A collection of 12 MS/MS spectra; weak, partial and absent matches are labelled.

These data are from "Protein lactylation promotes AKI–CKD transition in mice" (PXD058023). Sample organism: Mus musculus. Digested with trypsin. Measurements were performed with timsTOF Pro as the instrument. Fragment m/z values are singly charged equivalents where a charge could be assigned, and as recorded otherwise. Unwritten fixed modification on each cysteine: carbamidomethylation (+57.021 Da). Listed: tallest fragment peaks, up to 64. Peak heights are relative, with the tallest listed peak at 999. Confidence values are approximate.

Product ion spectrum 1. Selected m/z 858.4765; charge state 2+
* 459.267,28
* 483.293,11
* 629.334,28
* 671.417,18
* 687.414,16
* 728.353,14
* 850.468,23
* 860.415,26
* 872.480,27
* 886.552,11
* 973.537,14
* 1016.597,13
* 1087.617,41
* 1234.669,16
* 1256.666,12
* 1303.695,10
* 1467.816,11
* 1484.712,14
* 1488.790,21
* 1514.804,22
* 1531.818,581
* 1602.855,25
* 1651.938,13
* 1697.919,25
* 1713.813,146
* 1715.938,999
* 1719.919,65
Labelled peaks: 687.414 -> y6 | 1087.617 -> y9 +DAK(hib) | 1234.669 -> y10 +M(ox) | 1531.818 -> y13 +PSL | 1602.855 -> y14 +A | 629.334 -> b6 | 1256.666 -> b11 | 1467.816 -> y13-64 | 1514.804 -> y13-17 | 1715.938 -> prec
Shortlist:
  LAPSLM(ox)DAK(hib)NLVVSR | 0.30

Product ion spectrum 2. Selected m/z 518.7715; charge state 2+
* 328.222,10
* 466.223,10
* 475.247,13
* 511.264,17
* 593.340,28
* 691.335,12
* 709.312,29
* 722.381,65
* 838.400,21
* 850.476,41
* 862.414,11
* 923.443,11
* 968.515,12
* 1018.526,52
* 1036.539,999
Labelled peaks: 593.340 -> y4 | 722.381 -> y5 +E | 850.476 -> y6 +K | 862.414 -> b7 | 1036.539 -> prec
Shortlist:
  ADKEK(hib)GFR | 0.40

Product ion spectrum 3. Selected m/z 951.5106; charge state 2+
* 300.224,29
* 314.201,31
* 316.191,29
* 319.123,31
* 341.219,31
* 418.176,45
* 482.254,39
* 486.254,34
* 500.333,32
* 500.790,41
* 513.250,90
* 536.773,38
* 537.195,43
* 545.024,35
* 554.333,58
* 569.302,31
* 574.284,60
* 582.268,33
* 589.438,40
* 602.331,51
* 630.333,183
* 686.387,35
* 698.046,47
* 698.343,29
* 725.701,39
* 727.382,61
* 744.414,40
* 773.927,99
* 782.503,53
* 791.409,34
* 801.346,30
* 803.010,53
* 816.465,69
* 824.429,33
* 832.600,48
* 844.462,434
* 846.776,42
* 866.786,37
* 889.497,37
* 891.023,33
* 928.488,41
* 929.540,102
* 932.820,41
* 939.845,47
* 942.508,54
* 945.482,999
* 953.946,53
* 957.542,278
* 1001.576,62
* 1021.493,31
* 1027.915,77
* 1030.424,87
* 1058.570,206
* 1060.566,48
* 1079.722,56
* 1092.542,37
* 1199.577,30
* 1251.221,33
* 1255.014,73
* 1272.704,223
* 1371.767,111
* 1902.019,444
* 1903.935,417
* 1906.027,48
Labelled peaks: 945.482 -> y8 | 1058.570 -> y9 +I | 1272.704 -> y10 +K(hib) | 1371.767 -> y11 +V | 686.387 -> y11^2 | 418.176 -> b4 | 630.333 -> b6 +LV | 844.462 -> b7 +K(hib) | 957.542 -> b8 +I | 513.250 -> b5-18 | 602.331 -> a6 | 816.465 -> a7 | 942.508 -> prec-18^2 | 1902.019 -> prec
Shortlist:
  AMQSLVK(hib)IPEIQATMR | 0.40

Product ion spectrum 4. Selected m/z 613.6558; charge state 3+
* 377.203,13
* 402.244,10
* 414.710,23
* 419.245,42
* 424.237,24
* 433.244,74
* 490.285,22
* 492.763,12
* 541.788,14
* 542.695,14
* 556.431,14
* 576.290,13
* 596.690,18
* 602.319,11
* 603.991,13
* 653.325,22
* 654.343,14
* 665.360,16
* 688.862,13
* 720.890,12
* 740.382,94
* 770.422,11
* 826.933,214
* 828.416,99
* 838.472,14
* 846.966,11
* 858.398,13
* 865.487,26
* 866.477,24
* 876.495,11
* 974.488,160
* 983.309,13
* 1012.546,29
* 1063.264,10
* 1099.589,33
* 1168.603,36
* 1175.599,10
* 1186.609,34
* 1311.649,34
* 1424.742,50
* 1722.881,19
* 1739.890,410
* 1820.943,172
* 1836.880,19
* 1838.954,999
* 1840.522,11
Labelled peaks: 490.285 -> y3 +K(hib)EK | 740.382 -> y5 +SY | 974.488 -> y7 +FS | 1311.649 -> y10 +HSI | 1424.742 -> y11 +L | 826.933 -> y13^2 +DI | 1739.890 -> y14 +S | 665.360 -> b6 | 865.487 -> b8 +SI | 433.244 -> b8^2 | 1012.546 -> b9 +F | 1099.589 -> b10 +S | 1186.609 -> b11 +S | 1722.881 -> y14-17 | 424.237 -> b8-18^2 | 1168.603 -> b11-18 | 1838.954 -> prec
Shortlist:
  VSDILHSIFSSYK(hib)EK | 0.85

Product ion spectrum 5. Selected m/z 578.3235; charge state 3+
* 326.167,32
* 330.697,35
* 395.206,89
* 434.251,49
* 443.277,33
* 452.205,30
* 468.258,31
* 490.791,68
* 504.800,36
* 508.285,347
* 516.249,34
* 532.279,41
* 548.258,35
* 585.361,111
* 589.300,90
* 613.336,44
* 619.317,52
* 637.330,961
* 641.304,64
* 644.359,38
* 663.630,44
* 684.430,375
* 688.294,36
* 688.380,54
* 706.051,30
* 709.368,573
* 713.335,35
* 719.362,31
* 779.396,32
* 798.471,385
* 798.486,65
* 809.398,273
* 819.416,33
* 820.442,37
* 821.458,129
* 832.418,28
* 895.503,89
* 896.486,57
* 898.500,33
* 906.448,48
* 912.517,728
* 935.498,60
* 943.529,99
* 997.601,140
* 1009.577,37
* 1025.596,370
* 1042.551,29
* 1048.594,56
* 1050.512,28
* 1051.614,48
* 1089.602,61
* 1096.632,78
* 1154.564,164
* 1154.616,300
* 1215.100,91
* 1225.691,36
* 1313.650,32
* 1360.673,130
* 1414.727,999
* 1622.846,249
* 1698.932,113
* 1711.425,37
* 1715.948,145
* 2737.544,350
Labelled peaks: 395.206 -> y3 +YGR | 508.285 -> y4 +I | 637.330 -> y5 +E | 821.458 -> y7 +LA | 935.498 -> y8 +N | 468.258 -> y8^2 | 585.361 -> b4 | 684.430 -> b5 +V | 798.471 -> b6 +N | 912.517 -> b7 +N | 1025.596 -> b8 +L | 1096.632 -> b9 +A | 1225.691 -> b10 +E | 613.336 -> b10^2 | 619.317 -> y5-18 | 895.503 -> b7-17 | 997.601 -> a8
Shortlist:
  K(hib)KELVNNLAEIYGR | 0.50
  KK(hib)ELVNNLAEIYGR | 0.40
These differ only in where the modification sits.

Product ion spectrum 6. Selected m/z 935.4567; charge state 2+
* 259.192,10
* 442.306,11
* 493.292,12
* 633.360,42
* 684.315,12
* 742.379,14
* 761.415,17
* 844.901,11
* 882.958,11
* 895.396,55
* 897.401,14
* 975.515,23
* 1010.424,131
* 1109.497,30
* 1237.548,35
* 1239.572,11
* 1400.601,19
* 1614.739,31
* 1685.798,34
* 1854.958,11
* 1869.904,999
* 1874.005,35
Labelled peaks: 895.396 -> y8 | 1010.424 -> y9 +D | 1109.497 -> y10 +V | 1237.548 -> y11 +Q | 1400.601 -> y12 +Y | 1614.739 -> y13 +K(hib) | 1685.798 -> y14 +A | 633.360 -> b5 | 761.415 -> b6 +Q | 975.515 -> b8 +VD | 1869.904 -> prec
Shortlist:
  IAAK(hib)YQVDPDACFSAK | 0.40

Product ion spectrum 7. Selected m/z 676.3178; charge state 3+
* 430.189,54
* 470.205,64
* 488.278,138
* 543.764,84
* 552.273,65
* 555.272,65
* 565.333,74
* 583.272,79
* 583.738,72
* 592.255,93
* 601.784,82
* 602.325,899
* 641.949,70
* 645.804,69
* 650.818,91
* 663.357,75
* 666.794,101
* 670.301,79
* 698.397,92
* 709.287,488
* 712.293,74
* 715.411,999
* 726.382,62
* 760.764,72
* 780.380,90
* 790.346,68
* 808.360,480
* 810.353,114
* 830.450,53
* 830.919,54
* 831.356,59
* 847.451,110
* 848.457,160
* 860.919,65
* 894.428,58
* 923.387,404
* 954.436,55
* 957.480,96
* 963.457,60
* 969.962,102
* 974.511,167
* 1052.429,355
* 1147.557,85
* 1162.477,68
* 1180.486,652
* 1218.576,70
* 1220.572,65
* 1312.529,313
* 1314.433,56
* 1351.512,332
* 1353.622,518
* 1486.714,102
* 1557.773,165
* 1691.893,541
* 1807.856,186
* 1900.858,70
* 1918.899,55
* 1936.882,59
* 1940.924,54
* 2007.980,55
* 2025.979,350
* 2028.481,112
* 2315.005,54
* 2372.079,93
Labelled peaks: 488.278 -> y4 | 602.325 -> y5 +N | 715.411 -> y6 +L | 974.511 -> y8 +QM | 552.273 -> y9^2 +E | 1218.576 -> y10 +D | 830.919 -> y13^2 +K(hib)EV | 709.287 -> b5 | 808.360 -> b6 +V | 923.387 -> b7 +D | 1052.429 -> b8 +E | 1180.486 -> b9 +Q | 957.480 -> y8-17 | 543.764 -> y9-17^2 | 650.818 -> y11-17^2 | 790.346 -> b6-18 | 1162.477 -> b9-18 | 810.353 -> b13-18^2 | 670.301 -> prec-17^3
Shortlist:
  M(ox)SMK(hib)EVDEQMLNVQNK with an M+1 precursor | 0.55
  MSM(ox)K(hib)EVDEQMLNVQNK with an M+1 precursor | 0.15
These differ only in where the modification sits.

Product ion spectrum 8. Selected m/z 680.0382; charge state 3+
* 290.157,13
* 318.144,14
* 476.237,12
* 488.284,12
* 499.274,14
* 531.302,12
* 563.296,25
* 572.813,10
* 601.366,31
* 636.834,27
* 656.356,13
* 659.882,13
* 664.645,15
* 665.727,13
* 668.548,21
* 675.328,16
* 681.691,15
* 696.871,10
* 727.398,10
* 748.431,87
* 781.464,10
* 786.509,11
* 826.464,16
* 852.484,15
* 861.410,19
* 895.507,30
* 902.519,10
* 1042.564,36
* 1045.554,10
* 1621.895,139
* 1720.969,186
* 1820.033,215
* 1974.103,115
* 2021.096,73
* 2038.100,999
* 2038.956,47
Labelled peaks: 488.284 -> y4 | 601.366 -> y5 +L | 748.431 -> y6 +F | 895.507 -> y7 +F | 1621.895 -> y13 | 1720.969 -> y14 +V | 1820.033 -> y15 +V | 656.356 -> y16^3 +M(ox) | 318.144 -> b3 +AM(ox)V | 1042.564 -> b9 | 852.484 -> y14-17^2 | 563.296 -> b10-18^2 | 636.834 -> b11-18^2 | 290.157 -> a3 | 2038.100 -> prec
Shortlist:
  AM(ox)VVGKPEK(hib)TFFLEALR | 0.70
  AM(ox)VVGK(hib)PEKTFFLEALR | 0.15
These differ only in where the modification sits.

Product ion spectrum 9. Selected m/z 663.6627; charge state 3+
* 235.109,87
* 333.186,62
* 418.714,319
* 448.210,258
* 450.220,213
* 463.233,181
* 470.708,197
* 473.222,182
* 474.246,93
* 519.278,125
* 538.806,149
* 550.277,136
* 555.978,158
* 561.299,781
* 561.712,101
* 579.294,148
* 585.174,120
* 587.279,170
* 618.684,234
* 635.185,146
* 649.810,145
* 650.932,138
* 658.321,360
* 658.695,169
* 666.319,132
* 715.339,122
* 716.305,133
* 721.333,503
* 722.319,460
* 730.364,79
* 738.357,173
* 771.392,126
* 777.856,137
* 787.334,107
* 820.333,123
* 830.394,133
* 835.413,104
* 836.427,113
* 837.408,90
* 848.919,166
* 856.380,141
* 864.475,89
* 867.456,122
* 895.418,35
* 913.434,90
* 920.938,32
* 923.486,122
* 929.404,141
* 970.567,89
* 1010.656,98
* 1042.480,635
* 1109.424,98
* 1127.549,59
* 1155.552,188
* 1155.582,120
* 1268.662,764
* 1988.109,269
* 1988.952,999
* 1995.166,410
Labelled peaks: 333.186 -> y3 +GTR | 448.210 -> y4 +D | 561.299 -> y5 +L | 721.333 -> y6 +C | 474.246 -> y8^2 +LL | 913.434 -> b7 | 1042.480 -> b8 +E | 1155.582 -> b9 +L | 1268.662 -> b10 +L | 771.392 -> b12^2 +CL | 895.418 -> b7-18
Shortlist:
  GLK(hib)HEDFELLCLDGTR | 0.40

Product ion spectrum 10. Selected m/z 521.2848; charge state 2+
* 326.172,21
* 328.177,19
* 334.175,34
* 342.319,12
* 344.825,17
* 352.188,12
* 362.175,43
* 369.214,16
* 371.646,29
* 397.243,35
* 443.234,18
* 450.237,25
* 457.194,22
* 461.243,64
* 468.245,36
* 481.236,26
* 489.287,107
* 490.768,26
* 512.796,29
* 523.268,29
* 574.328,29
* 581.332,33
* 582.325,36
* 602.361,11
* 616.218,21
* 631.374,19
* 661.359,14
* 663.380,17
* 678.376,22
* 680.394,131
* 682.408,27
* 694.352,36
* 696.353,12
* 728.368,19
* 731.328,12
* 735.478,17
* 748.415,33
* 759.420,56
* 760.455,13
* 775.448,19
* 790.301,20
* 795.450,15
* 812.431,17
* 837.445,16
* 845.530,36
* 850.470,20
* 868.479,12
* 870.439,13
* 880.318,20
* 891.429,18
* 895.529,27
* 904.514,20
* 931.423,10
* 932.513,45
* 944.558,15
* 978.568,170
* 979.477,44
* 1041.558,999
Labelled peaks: 468.245 -> y4 | 581.332 -> y5 +I | 680.394 -> y6 +V | 362.175 -> b2 +M(ox)K(hib) | 461.243 -> b3 +V | 574.328 -> b4 +I | 661.359 -> b5 +S | 450.237 -> y4-18 | 397.243 -> b3-64 | 443.234 -> b3-18 | 489.287 -> prec-64^2 | 1041.558 -> prec
Shortlist:
  M(ox)K(hib)VISSFK | 0.90

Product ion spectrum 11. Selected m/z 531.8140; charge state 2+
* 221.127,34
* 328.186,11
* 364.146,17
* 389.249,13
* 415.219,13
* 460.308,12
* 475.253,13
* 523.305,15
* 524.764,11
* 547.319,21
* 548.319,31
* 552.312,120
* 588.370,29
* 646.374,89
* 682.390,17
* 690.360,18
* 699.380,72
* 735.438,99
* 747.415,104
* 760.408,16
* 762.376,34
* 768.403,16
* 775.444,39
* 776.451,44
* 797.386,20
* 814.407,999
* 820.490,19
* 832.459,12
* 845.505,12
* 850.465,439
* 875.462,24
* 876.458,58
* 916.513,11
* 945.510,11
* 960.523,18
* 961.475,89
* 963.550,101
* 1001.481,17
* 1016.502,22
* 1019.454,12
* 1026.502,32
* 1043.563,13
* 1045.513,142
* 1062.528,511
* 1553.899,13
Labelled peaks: 460.308 -> y3 +K(hib)VK | 588.370 -> y4 +Q | 735.438 -> y5 +F | 850.465 -> y6 +D | 963.550 -> y7 +L | 328.186 -> b3 +VLD | 475.253 -> b4 +F | 916.513 -> b7 +QK(hib)V | 832.459 -> y6-18
Shortlist:
  VLDFQK(hib)VK | 0.85

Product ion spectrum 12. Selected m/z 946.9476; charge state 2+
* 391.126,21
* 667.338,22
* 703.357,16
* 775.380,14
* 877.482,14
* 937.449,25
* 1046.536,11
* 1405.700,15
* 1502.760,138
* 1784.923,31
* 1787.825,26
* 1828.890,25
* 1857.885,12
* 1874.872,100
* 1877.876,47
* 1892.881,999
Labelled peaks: 667.338 -> y4 | 877.482 -> y6 +PI | 1405.700 -> y12 | 703.357 -> y12^2 | 1502.760 -> y13 +P | 391.126 -> b3 +QDM(ox) | 1892.881 -> prec
Shortlist:
  QDM(ox)PPPGGYGPIDYK(hib)R | 0.35